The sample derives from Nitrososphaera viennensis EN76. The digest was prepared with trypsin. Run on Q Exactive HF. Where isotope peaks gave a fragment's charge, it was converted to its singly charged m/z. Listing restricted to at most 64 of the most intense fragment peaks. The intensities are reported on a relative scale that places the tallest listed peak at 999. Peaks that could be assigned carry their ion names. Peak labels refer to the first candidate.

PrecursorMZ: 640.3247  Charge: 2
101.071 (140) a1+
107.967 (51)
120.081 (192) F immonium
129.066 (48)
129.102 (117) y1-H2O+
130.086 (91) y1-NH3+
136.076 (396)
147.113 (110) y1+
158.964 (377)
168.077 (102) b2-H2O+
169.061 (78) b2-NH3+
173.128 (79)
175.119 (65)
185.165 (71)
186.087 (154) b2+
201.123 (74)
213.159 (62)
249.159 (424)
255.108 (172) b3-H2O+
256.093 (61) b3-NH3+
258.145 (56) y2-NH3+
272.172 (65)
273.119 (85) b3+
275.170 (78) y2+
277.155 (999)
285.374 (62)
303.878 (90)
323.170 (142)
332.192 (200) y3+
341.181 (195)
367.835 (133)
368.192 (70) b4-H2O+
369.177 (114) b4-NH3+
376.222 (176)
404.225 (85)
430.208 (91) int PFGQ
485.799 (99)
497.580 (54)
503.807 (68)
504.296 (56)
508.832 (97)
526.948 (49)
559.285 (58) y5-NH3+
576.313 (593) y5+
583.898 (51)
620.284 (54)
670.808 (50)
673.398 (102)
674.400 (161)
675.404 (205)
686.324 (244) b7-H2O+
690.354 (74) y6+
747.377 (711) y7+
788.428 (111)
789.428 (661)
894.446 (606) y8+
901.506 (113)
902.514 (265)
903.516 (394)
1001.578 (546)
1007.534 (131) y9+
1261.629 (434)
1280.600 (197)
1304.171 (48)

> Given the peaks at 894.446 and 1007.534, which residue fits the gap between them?
Here the gap is 113.088, a match for leucine or isoleucine (L/I) with its residue mass of 113.084.

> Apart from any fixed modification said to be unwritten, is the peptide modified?
None to report.

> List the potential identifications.
QGSLFGNPFGQK (0.99)